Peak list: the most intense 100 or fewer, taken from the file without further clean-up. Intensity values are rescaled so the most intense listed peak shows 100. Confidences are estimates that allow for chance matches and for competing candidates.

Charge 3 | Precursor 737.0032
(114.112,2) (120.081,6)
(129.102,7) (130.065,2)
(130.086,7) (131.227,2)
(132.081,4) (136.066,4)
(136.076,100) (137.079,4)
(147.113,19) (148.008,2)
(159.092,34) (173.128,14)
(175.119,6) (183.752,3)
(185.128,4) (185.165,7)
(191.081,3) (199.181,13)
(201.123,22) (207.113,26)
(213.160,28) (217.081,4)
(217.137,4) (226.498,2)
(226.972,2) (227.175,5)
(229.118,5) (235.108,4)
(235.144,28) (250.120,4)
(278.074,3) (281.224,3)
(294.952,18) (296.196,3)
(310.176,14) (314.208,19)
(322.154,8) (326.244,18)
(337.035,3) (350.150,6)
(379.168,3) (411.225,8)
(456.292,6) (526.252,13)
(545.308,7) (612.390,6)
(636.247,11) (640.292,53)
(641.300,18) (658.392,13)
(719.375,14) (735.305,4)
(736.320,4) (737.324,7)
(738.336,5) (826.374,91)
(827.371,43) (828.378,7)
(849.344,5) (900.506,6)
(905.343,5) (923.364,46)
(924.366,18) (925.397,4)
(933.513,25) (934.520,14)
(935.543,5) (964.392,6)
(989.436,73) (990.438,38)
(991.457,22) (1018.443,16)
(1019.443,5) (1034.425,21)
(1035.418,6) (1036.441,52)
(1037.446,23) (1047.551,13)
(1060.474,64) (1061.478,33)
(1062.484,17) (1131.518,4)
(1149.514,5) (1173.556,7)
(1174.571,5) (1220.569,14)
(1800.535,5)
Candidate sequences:
1) VYDEEATDLLAYWNDTYK (prob. 0.99)
Elemental formula: C101H141N21O35; Precursor error: -1.0 ppm; Source protein: Protein phosphatase Slingshot homolog 2 (SSH2, Q76I76); Position in protein: 359-376; Taxon: Homo sapiens; Residues the ladder does not order: V1-E5, A6-D8
Peaks accounted for:
129.102	y1-H2O
130.086	y1-NH3
136.076	imm(Y)
137.079	imm(Y) isotope
147.113	y1
159.092	imm(W)
185.128	int. LA
199.181	int. LL-CO
201.123	int. DL-CO
207.113	int. AY-CO
217.081	int. TD
227.175	int. LL
229.118	int. DL
235.108	int. AY
235.144	a2
310.176	y2
322.154	int. YW-CO
350.150	int. YW
411.225	y3
526.252	y4
636.247	b5
640.292	y5
641.300	y5 isotope
826.374	y6
827.371	y6 isotope
828.378	y6 2nd isotope
905.343	b8-H2O
923.364	b8
924.366	b8 isotope
989.436	y7
990.438	y7 isotope
1018.443	b9-H2O
1019.443	b9-H2O isotope
1036.441	b9
1037.446	b9 isotope
1060.474	y8
1061.478	y8 isotope
1062.484	y8 2nd isotope
1131.518	b10-H2O
1173.556	y9
1220.569	b11

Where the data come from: Derived from Homo sapiens. Proteolysis was carried out with trypsin. Fragmentation | HCD.